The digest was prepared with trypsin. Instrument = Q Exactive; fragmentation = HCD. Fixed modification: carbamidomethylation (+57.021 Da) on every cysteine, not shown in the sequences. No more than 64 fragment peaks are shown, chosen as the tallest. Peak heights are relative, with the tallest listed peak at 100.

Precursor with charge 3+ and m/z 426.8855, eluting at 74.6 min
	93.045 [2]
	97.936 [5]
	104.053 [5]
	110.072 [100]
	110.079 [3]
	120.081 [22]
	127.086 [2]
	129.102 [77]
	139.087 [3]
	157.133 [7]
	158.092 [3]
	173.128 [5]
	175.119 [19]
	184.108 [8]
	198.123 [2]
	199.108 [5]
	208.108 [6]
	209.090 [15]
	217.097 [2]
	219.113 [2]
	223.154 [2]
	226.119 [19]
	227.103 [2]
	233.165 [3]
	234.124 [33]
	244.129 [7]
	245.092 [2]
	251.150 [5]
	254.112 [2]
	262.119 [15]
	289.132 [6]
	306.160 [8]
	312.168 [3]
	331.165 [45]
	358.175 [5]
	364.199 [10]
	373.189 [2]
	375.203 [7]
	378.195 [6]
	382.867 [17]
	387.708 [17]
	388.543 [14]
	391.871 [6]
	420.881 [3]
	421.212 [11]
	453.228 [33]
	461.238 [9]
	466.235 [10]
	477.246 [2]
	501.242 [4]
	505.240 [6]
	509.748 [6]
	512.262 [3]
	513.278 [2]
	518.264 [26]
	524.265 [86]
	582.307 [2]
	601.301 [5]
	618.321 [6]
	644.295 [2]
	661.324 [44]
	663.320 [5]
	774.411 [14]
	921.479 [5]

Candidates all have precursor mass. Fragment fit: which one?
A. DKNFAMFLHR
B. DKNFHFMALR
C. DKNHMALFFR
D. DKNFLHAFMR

DKNFLHAFMR (D). The b and y ions that match come to 10 for A, 10 for B, 7 for C and 17 for D.

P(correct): 0.99
Peak identities: 104.053 is imm. M, 110.072 is imm. H, 120.081 is imm. F, 158.092 is y1-NH3, 175.119 is y1, 219.113 is AF internal, 223.154 is LH-CO internal, 226.119 is b2-H2O, 227.103 is b2-NH3, 234.124 is NF-CO internal, 244.129 is b2, 251.150 is LH internal, 262.119 is NF internal, 289.132 is y2-NH3, 306.160 is y2, 331.165 is y5^2+, 358.175 is b3, 375.203 is NFL internal, 378.195 is b6^2+, 387.708 is y6^2+, 388.543 is y9^3+, 420.881 is parent-H2O^3+, 421.212 is parent-NH3^3+, 453.228 is y3, 461.238 is y7^2+, 477.246 is a4, 505.240 is b4, 509.748 is y8-NH3^2+, 512.262 is NFLH internal, 518.264 is y8^2+, 524.265 is y4, 582.307 is y9^2+, 601.301 is b5-NH3, 618.321 is b5, 644.295 is y5-NH3, 661.324 is y5, 774.411 is y6, 921.479 is y7